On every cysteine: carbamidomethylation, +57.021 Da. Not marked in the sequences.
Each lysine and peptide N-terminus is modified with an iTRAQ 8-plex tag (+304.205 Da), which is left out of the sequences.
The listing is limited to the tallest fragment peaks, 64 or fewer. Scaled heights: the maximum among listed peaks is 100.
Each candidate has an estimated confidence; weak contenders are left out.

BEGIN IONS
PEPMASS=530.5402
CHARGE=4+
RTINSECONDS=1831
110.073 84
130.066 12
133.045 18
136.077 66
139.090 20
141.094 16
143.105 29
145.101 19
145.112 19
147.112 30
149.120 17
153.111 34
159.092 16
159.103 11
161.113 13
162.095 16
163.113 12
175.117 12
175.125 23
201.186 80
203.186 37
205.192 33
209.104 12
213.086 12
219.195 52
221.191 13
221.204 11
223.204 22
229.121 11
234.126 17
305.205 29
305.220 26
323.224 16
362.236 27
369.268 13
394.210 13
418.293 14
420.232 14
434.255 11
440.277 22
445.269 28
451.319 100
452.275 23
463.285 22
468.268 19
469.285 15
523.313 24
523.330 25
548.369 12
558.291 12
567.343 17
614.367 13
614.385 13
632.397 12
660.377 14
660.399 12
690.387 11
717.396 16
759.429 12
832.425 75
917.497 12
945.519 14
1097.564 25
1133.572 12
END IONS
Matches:
- FAHGDITSLVCYK, secure
PTMs: only the fixed ones | Calculated monoisotopic mass: 2118.1393 Da | Error: -3.6 ppm | Share of listed intensity explained: 30% | Bond coverage: 9 of 12 | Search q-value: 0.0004 | Protein match: Junctional adhesion molecule A (F11R, Q2WGK2) | Residues: 63-75 | Observed mass: 2118.132 Da | Order taken from the database: T7-S8, L9-C11
Fragment annotation: 451.319 (y1), 110.073 (imm. H), 832.425 (b5), 136.077 (imm. Y), 523.313 (b2), 452.275 (b1), 717.396 (b4), 945.519 (b6), 660.377 (b3), 614.385 (y2), 1133.572 (b8), 558.291 (b8-18^2)

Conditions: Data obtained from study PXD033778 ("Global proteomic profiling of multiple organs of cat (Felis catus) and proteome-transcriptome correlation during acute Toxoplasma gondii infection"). Taxonomy: Felis catus. Experimental condition: time: 7 days post-infection. Digestion was done with trypsin. Data acquired on TripleTOF 5600.